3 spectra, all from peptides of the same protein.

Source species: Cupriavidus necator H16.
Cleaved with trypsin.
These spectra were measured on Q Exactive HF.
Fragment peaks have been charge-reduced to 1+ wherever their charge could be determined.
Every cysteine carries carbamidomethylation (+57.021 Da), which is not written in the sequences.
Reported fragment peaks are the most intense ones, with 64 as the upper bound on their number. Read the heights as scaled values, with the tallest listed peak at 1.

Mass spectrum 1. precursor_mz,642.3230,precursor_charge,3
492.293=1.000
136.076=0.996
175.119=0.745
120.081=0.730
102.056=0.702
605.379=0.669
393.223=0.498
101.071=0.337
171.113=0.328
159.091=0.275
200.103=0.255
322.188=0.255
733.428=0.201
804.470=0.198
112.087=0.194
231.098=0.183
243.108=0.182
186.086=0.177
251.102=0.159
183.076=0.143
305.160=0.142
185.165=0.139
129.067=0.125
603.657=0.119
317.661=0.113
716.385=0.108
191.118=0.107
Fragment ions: immonium Q (101.071), immonium E (102.056), immonium R-NH3 (112.087), immonium F (120.081), immonium Y (136.076), immonium W (159.091), b2 (171.113), y1 (175.119), GQ internal (186.086), AQ internal (200.103), TE internal (231.098), GGQ internal (243.108), y2-NH3 (305.160), y2 (322.188), y3 (393.223), y4 (492.293), y5 (605.379), y6 (733.428), y7 (804.470)
Best match: IGGQWADYTEAQLVAFR [confident]

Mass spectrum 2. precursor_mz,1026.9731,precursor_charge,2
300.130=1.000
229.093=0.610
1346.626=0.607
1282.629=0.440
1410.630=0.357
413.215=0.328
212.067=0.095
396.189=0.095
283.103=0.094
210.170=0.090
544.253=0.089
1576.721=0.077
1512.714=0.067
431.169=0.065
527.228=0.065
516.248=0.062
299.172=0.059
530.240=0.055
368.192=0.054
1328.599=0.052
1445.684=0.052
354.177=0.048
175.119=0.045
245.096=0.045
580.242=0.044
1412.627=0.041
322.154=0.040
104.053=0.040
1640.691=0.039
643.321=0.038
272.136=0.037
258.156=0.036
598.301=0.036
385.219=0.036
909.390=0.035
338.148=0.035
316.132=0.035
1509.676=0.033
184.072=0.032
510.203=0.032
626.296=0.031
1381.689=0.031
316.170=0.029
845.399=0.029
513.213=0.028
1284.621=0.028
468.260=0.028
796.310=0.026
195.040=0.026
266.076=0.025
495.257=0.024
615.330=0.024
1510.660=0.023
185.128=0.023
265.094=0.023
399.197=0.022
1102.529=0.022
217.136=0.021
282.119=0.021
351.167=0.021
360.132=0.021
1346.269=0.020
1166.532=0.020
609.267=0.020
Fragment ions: immonium M (104.053), y1 (175.119), AI internal (185.128), b2-NH3 (212.067), b2 (229.093), PM[+15.9949] internal (245.096), y2-CH4SO (258.156), a3 (272.136), b3-H2O (282.119), b3-NH3 (283.103), NAI internal (299.172), b3 (300.130), PM[+15.9949]A internal (316.132), AIM internal (316.170), y2 (322.154), a4 (385.219), b4-NH3 (396.189), b4 (413.215), b5-NH3 (527.228), b5 (544.253), y4 (580.242), a6 (615.330), b6-NH3 (626.296), b6 (643.321), y6 (796.310), y7-CH4SO (845.399), y7 (909.390), y10-CH4SO (1102.529), y10 (1166.532), y12-CH4SO (1346.626), y12 (1410.630), y13-CH4SO (1445.684), y13 (1509.676)
Best match: NNAIMVPM[+15.9949]ASVLTDEEM[+15.9949]R [confident]

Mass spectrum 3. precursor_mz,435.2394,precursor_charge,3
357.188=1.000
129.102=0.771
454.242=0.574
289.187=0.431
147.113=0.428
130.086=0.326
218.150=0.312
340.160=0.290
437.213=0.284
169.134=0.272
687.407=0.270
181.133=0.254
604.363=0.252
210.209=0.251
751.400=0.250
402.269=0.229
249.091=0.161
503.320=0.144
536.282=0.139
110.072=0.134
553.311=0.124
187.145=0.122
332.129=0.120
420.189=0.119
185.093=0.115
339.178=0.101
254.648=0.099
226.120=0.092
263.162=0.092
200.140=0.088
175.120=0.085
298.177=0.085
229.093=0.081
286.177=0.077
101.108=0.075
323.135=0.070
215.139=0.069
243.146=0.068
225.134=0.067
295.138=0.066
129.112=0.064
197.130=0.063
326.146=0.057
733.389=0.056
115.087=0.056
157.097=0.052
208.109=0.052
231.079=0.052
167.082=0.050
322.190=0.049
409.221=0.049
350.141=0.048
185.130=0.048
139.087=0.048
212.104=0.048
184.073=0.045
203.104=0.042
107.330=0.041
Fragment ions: a1 (101.108), y1-H2O (129.102), y1-NH3 (130.086), y1 (147.113), PV-CO internal (169.134), TT-H2O internal (185.093), IA internal (185.130), TI-CO internal (187.145), PV internal (197.130), y2-H2O (200.140), TT internal (203.104), NP internal (212.104), TI internal (215.139), y2 (218.150), b2-H2O (225.134), b2-NH3 (226.120), NN internal (229.093), M[+15.9949]T-H2O internal (231.079), b2 (243.146), M[+15.9949]T internal (249.091), TIA internal (286.177), y3 (289.187), NNP internal (326.146), M[+15.9949]TT-H2O internal (332.129), b3-H2O (339.178), b3-NH3 (340.160), M[+15.9949]TT internal (350.141), b3 (357.188), y4 (402.269), b4-NH3 (437.213), b4 (454.242), y5 (503.320), b5-NH3 (536.282), b5 (553.311), y6 (604.363), y7-CH4SO (687.407), y7-H2O (733.389), y7 (751.400)
Best match: KNNPVM[+15.9949]TTIAAK [confident]

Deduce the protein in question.
C-type cytochrome (H16_A3451, Q0K652).

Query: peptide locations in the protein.
NNAIMVPMASVLTDEEMR (94-111), IGGQWADYTEAQLVAFR (170-186), KNNPVMTTIAAK (191-202).

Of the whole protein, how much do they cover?
The peptides include 47 of the 219 residues of the protein (21%).